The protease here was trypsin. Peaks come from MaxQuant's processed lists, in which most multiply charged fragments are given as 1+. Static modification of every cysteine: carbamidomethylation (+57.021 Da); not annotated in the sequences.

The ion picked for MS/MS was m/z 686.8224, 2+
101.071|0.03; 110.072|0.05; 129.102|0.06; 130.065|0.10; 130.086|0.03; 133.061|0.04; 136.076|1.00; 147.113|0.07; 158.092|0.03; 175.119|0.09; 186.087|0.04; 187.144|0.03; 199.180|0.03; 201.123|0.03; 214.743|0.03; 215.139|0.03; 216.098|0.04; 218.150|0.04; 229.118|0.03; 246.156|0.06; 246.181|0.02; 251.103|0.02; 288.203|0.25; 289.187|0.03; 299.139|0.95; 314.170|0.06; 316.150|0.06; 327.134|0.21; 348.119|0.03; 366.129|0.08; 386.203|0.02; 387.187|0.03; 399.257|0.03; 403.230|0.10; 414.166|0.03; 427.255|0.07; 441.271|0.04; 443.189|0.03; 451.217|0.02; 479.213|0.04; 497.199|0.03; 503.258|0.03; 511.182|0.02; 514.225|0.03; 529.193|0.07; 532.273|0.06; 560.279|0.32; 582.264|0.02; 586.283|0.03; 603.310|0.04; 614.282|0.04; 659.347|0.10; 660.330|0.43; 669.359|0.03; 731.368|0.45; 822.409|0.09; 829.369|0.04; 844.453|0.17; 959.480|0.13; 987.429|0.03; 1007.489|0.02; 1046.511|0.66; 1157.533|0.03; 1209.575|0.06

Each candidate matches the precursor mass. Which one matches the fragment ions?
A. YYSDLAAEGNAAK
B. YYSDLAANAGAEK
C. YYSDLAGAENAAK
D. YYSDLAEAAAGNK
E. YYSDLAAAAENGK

C, i.e. YYSDLAGAENAAK.

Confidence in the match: 99%
What each peak is:
147.113 y1
218.150 y2
289.187 y3
403.230 y4
532.273 y5
603.310 y6
660.330 y7
731.368 y8
844.453 y9
959.480 y10
1046.511 y11
1209.575 y12
327.134 b2
414.166 b3
529.193 b4
129.102 y1-H2O
130.086 y1-NH3
201.123 y2-NH3
386.203 y4-NH3
586.283 y6-NH3
511.182 b4-H2O
299.139 a2
158.092 int NA-CO
186.087 int NA
229.118 int DL
251.103 int YS
316.150 int SDL
348.119 int YSD-H2O
366.129 int YSD
387.187 int SDLA
479.213 int YSDL
136.076 imm(Y)